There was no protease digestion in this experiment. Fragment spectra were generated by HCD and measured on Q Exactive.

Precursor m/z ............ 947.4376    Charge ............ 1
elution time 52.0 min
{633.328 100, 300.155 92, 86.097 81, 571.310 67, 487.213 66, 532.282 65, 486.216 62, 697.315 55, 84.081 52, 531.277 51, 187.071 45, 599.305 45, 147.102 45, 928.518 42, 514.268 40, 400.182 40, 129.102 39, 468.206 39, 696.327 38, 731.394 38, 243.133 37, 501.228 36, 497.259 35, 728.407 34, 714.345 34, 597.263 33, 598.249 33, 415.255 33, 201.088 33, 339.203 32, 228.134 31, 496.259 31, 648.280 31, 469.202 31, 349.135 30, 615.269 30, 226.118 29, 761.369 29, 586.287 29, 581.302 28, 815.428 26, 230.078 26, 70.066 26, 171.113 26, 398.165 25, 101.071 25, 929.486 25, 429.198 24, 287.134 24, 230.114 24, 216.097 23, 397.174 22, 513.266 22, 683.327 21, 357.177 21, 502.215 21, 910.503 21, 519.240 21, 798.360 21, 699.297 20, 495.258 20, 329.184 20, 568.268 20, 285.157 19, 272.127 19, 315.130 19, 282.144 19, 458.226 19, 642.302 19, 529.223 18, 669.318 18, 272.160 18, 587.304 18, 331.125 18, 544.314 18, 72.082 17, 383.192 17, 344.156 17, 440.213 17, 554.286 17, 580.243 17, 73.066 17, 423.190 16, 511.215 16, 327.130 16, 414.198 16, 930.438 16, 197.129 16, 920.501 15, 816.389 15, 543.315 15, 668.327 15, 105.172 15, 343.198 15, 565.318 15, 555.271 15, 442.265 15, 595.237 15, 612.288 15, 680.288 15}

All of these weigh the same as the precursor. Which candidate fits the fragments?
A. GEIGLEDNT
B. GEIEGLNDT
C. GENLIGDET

The answer is B, GEIEGLNDT.

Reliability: 90%
Marked peaks:
- 349.135: y3
- 519.240: y5
- 648.280: y6
- 761.369: y7
- 187.071: b2
- 300.155: b3
- 429.198: b4
- 486.216: b5
- 599.305: b6
- 331.125: y3-18
- 501.228: y5-18
- 502.215: y5-17
- 468.206: b5-18
- 272.160: a3
- 458.226: a5
- 571.310: a6
- 285.157: int(GLN)
- 400.182: int(GLND)
- 414.198: int(EGLN)
- 86.097: immonium L/I